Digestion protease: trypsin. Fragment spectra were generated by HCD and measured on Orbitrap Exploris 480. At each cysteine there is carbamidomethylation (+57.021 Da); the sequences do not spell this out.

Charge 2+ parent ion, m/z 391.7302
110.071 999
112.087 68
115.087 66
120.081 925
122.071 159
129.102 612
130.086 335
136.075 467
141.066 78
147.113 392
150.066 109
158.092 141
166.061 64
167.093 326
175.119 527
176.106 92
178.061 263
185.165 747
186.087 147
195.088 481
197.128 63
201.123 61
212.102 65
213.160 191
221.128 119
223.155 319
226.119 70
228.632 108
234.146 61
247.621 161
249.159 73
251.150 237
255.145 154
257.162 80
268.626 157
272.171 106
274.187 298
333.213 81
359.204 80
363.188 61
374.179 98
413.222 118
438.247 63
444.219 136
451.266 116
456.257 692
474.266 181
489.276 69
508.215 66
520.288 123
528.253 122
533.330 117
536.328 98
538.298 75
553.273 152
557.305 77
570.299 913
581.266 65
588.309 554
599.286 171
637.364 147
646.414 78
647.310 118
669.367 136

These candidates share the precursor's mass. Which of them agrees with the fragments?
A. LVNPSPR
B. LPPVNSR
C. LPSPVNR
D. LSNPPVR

(A)

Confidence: near certain
Peak identities:
immonium R-NH3	112.087
y1-NH3	158.092
y1	175.119
a2	185.165
b2	213.160
y4++	228.632
y2-NH3	255.145
y2	272.171
y3	359.204
y4-H2O	438.247
y4	456.257
y5-NH3	553.273
y5	570.299
y6	669.367